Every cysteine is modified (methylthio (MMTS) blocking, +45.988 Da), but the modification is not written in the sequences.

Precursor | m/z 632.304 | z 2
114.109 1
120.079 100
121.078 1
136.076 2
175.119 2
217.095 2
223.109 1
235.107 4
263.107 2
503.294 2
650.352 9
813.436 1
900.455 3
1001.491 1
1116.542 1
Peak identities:
m/z 175.119: y1 +R
m/z 503.294: y4 +TNL
m/z 650.352: y5 +F
m/z 813.436: y6 +Y
m/z 900.455: y7 +S
m/z 1001.491: y8 +T
m/z 1116.542: y9 +D
m/z 263.107: b2 +FD
m/z 235.107: a2
m/z 120.079: immonium F
m/z 136.076: immonium Y
Candidate: FDTSYFTNLR [0.99]
Molecular formula: C58H82N14O18
Theoretical neutral mass: 1262.5932 Da
Share of listed intensity explained: 96%
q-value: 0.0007

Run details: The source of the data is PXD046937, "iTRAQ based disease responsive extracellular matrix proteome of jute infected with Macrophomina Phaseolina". The sample was obtained from Corchorus olitorius. Recorded for this sample: run type: fraction series; material: seedling extracellular matrix; extract: CaCl2-extracted cell wall proteins; itraq mix: uninfected control (114), Macrophomina phaseolina infected 24 h (115), 48 h (116), 96 h (117); fraction: SCX fraction 8. Protease used: trypsin. Acquisition instrument: TripleTOF 6600.